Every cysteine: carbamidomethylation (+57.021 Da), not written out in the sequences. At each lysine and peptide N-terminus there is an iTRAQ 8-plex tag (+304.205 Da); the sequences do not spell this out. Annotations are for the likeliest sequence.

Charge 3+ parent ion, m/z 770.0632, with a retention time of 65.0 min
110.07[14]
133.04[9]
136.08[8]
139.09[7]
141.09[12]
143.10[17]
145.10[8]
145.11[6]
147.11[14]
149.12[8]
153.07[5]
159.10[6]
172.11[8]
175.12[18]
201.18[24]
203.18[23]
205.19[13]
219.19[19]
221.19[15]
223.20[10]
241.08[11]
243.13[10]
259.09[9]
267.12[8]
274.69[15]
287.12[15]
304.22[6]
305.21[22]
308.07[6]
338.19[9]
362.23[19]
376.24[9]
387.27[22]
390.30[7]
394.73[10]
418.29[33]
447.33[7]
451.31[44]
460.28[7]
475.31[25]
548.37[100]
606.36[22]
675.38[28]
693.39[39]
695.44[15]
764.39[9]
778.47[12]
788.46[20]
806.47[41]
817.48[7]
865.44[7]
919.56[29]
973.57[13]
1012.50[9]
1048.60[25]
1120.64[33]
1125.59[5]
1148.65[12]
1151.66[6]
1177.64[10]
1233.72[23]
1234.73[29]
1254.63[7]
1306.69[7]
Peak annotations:
mz,ion
451.31,y1
548.37,y2
274.69,y2²⁺
695.44,y3
362.23,b1
475.31,b2
606.36,b3
693.39,b4
806.47,b5
919.56,b6
1048.60,b7
1177.64,b8
1306.69,b9
675.38,b4-H2O
788.46,b5-H2O
778.47,a5
764.39,prec-NH3³⁺
241.08,internal EE-H2O
243.13,internal LE
259.09,internal EE
308.07,internal CM[Oxidation]
133.04,immonium C(cam)
Putative peptide: GIMSILEEECM[Oxidation]FPK 99%
Modifications: oxidation on M11
Chemical formula: C87[13C]14H166N22[15N]2O30S3
Matched intensity: 48%
Bond coverage: 12 of 13
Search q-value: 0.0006
Measured neutral mass: 2307.168 Da
Specificity: one end was not made by the enzyme
Order not fixed by the main ion series: C10-M11

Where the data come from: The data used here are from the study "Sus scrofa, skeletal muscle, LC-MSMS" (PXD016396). The sample under study is from Sus scrofa domesticus. Digestion was done with trypsin. Spectra were recorded on Orbitrap Fusion using HCD fragmentation.